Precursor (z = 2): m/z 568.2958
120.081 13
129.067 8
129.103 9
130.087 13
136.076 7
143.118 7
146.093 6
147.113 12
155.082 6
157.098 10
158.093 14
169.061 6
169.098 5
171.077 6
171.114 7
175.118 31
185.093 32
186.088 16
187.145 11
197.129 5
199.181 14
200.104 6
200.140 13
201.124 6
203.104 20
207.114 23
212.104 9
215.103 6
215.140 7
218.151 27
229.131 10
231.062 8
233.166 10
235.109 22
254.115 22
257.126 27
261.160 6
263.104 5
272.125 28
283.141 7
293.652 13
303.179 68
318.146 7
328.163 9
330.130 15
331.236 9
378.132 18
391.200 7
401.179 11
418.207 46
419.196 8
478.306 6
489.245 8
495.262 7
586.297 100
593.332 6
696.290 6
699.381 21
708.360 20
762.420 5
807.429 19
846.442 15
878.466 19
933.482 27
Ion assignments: y1+ at 175.118; y3+ at 303.179; y4+ at 418.207; y5+ at 489.245; y6+ at 586.297; y6++ at 293.652; y7+ at 699.381; y9+ at 933.482; b2+ at 203.104; y1-NH3+ at 158.093; y2-NH3+ at 229.131; y4-NH3+ at 401.179; b2-H2O+ at 185.093; b3-H2O+ at 272.125; b4-H2O+ at 419.196; int. PA at 169.098; int. SF-CO at 207.114; int. FL-CO at 233.166; int. SF at 235.109; int. FL at 261.160; immonium F at 120.081
Peptide: TTSFLPAN(deam)GAR
Assignment confidence: near certain, 99%
Not ruled out: none in contention
Error: +8.9 ppm; Species: Mytilus galloprovincialis; Precursor neutral mass: 1134.577 Da; Stretches of unproven order: S3-F4, G9-A10
Another precursor seems to contribute: AGQAVDDFIAK [z=2] - b2+ at 129.067; y1+ at 147.113; y2+ at 218.151; b3+ at 257.126; b4+ at 328.163; y3+ at 331.236; y4+ at 478.306; y5+ at 593.332; y6+ at 708.360; y7+ at 807.429; y8+ at 878.466

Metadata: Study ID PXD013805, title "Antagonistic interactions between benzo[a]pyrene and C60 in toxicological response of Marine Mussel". Biological source: Mytilus galloprovincialis. Recorded for this sample: material: digestive gland. Peptides were produced with trypsin as the protease. The mass spectrometer was LTQ Orbitrap Velos.